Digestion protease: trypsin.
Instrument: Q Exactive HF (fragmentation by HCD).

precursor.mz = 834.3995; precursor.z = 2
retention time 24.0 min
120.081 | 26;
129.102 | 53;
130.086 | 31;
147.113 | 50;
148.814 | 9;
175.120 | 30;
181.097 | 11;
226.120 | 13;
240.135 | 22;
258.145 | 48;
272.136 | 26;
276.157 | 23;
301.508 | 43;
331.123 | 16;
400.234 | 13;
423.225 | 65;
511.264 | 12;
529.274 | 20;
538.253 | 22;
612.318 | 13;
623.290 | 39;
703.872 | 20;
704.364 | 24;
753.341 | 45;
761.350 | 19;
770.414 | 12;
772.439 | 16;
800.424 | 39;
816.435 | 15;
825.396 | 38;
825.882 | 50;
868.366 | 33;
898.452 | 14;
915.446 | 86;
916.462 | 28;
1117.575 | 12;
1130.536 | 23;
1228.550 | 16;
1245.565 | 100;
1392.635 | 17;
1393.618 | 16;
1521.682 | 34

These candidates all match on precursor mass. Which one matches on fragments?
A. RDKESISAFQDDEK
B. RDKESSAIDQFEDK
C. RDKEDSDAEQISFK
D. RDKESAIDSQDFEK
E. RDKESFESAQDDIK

D fits best. b and y ions that find a matching peak: 9 for A, 8 for B, 6 for C, 17 for D and 6 for E.

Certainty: near certain
Explained peaks: immonium F = 120.08 | y(1)-H2O = 129.10 | y(1)-NH3 = 130.09 | y(1) = 147.11 | y(2)-H2O = 258.15 | b(2) = 272.14 | y(2) = 276.16 | int. DSQ = 331.12 | b(3) = 400.23 | y(3) = 423.23 | b(4)-H2O = 511.26 | b(4) = 529.27 | y(4) = 538.25 | b(11)^2+ = 623.29 | y(6) = 753.34 | b(13)^2+ = 761.35 | b(7) = 800.42 | parent-H2O^2+ = 825.40 | parent-NH3^2+ = 825.88 | y(7) = 868.37 | b(8) = 915.45 | b(10) = 1130.54 | b(11)-NH3 = 1228.55 | b(11) = 1245.57 | b(12) = 1392.64 | b(13) = 1521.68